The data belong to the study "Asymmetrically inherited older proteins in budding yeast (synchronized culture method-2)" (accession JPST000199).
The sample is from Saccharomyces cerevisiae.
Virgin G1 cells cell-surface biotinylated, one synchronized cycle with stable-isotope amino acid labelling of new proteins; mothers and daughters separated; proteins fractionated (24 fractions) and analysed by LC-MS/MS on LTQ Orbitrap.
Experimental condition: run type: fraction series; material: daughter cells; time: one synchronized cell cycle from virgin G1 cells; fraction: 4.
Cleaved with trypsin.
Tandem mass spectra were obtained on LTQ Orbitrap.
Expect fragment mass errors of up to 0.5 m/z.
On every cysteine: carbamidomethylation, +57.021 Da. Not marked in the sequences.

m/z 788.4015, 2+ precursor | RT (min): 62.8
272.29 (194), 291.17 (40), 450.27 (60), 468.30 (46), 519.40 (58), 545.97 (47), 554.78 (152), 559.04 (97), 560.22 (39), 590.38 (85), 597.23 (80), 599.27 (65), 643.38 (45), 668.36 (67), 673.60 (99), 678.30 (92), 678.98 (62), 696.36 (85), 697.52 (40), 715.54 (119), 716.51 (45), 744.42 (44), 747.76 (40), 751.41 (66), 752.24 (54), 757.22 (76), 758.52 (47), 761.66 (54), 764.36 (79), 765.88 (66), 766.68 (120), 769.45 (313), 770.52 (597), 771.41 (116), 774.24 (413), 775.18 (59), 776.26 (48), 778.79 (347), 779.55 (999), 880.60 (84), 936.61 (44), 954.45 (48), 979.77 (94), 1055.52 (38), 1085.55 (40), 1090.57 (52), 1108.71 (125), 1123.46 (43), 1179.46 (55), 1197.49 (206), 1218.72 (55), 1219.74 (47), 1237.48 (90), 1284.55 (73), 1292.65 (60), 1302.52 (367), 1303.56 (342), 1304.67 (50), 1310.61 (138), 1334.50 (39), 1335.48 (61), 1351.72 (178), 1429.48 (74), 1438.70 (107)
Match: HSNEEVEETAAILK[Label:13C(6)]
Chance of being right: 0.99
Bond coverage: 11 of 13
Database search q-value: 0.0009
Organism: Saccharomyces cerevisiae
Residues the ladder does not order: L13-K14
Peak assignments: 751.41 [y7] | 880.60 [y8] | 979.77 [y9] | 1108.71 [y10] | 1237.48 [y11] | 1351.72 [y12] | 1438.70 [y13] | 468.30 [b4] | 597.23 [b5] | 696.36 [b6] | 954.45 [b8] | 1055.52 [b9] | 1197.49 [b11] | 1310.61 [b12] | 1090.57 [y10-H2O] | 678.30 [b6-H2O] | 1179.46 [b11-H2O] | 590.38 [b11-H2O 2+] | 1292.65 [b12-H2O] | 668.36 [a6] | 554.78 [y10 2+ or b10-H2O 2+] | 779.55 [precursor-H2O 2+] | 697.52 [b6 M+1]